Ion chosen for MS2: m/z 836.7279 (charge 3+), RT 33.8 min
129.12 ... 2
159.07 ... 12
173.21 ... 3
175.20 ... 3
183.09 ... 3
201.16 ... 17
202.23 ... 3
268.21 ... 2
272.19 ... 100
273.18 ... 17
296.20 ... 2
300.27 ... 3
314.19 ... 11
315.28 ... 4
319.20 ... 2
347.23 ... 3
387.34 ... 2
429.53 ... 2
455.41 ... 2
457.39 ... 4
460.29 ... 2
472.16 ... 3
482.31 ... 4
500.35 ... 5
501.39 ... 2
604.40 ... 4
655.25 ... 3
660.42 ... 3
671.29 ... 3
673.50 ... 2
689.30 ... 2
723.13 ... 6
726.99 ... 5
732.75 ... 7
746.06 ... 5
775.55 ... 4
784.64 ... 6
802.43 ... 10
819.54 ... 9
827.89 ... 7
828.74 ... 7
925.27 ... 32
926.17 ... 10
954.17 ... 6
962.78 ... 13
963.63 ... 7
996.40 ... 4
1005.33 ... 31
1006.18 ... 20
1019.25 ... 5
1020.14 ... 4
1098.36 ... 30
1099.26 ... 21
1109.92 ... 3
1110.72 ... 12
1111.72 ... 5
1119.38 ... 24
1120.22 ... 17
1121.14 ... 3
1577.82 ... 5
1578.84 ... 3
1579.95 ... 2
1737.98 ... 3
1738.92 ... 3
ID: EAIWC[Carbamidomethyl]GSTNSTTEEGKELKDPR
Chance of being right: 90%
Mods: carbamidomethylation on C5
Monoisotopic mass: 2507.1598 Da
Intensity explained: 55%
Bond coverage: 10 of 21
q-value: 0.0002
Neutral mass: 2507.162 Da
Stretches of unproven order: E1-A2, G6-T8, S10-T11, T12-K19
Annotation:
129.12 ... 2 [none]
159.07 ... 12 [imm. W]
173.21 ... 3 [a2]
175.20 ... 3 [y1]
183.09 ... 3 [b2-H2O]
201.16 ... 17 [b2]
202.23 ... 3 [none]
268.21 ... 2 [none]
272.19 ... 100 [y2]
273.18 ... 17 [none]
296.20 ... 2 [b3-H2O]
300.27 ... 3 [none]
314.19 ... 11 [b3]
315.28 ... 4 [none]
319.20 ... 2 [none]
347.23 ... 3 [none]
387.34 ... 2 [y3]
429.53 ... 2 [none]
455.41 ... 2 [none]
457.39 ... 4 [none]
460.29 ... 2 [none]
472.16 ... 3 [none]
482.31 ... 4 [b4-H2O]
500.35 ... 5 [b4]
501.39 ... 2 [b4 isotope]
604.40 ... 4 [b11²⁺]
655.25 ... 3 [none]
660.42 ... 3 [b5]
671.29 ... 3 [none]
673.50 ... 2 [none]
689.30 ... 2 [a6]
723.13 ... 6 [none]
726.99 ... 5 [none]
732.75 ... 7 [none]
746.06 ... 5 [none]
775.55 ... 4 [none]
784.64 ... 6 [none]
802.43 ... 10 [y14²⁺]
819.54 ... 9 [none]
827.89 ... 7 [none]
828.74 ... 7 [none]
925.27 ... 32 [y17²⁺]
926.17 ... 10 [none]
954.17 ... 6 [none]
962.78 ... 13 [none]
963.63 ... 7 [none]
996.40 ... 4 [none]
1005.33 ... 31 [y18²⁺]
1006.18 ... 20 [none]
1019.25 ... 5 [b9]
1020.14 ... 4 [b9 isotope]
1098.36 ... 30 [y19²⁺]
1099.26 ... 21 [none]
1109.92 ... 3 [none]
1110.72 ... 12 [none]
1111.72 ... 5 [none]
1119.38 ... 24 [b20²⁺]
1120.22 ... 17 [none]
1121.14 ... 3 [none]
1577.82 ... 5 [none]
1578.84 ... 3 [none]
1579.95 ... 2 [none]
1737.98 ... 3 [none]
1738.92 ... 3 [none]

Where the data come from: Species of origin: Arabidopsis thaliana. The digest was prepared with trypsin. The spectra were recorded on Orbitrap Fusion. The fragment scans are low resolution (about ±0.5 m/z).